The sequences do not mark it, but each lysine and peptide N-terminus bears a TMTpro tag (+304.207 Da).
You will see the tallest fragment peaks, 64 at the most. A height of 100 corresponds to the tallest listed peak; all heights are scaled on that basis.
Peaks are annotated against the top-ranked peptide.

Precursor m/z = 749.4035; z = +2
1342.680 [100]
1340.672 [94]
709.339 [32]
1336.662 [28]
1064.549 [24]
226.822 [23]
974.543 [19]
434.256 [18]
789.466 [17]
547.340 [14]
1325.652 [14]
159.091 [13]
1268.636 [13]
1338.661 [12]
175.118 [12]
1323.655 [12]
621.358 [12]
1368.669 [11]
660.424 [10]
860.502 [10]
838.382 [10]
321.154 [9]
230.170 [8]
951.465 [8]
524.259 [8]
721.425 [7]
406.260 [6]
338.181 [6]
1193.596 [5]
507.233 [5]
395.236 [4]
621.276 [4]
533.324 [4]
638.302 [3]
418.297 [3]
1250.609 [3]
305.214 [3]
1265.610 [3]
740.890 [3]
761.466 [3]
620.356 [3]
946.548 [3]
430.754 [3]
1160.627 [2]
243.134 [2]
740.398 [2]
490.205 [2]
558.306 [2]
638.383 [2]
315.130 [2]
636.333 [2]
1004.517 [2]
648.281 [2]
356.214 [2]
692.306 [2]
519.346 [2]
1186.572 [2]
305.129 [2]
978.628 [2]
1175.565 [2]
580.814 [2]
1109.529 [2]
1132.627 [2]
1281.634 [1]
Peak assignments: [(159.091, "imm W"), (175.118, "y_1"), (305.214, "intact tag"), (315.130, "int. EAN"), (321.154, "y_2-NH3"), (338.181, "y_2"), (356.214, "int. LLE"), (406.260, "a_1"), (434.256, "b_1"), (507.233, "y_3-NH3"), (519.346, "a_2"), (524.259, "y_3"), (547.340, "b_2"), (621.276, "y_4-NH3"), (638.302, "y_4"), (660.424, "b_3"), (709.339, "y_5"), (740.398, "precursor-H2O(2+)"), (740.890, "precursor-NH3(2+)"), (761.466, "a_4"), (789.466, "b_4"), (838.382, "y_6"), (860.502, "b_5"), (946.548, "a_6"), (951.465, "y_7"), (974.543, "b_6"), (1064.549, "y_8"), (1132.627, "a_7"), (1160.627, "b_7")]
Possible peptides: {"ELLEANWYR": 0.99}
PTMs: only the fixed ones
Theoretical neutral mass: 1496.7948 Da
Intensity explained: 39%
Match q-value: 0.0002
Order not fixed by the main ion series: none

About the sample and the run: The proteins had been digested by trypsin. MS used: Orbitrap Fusion Lumos.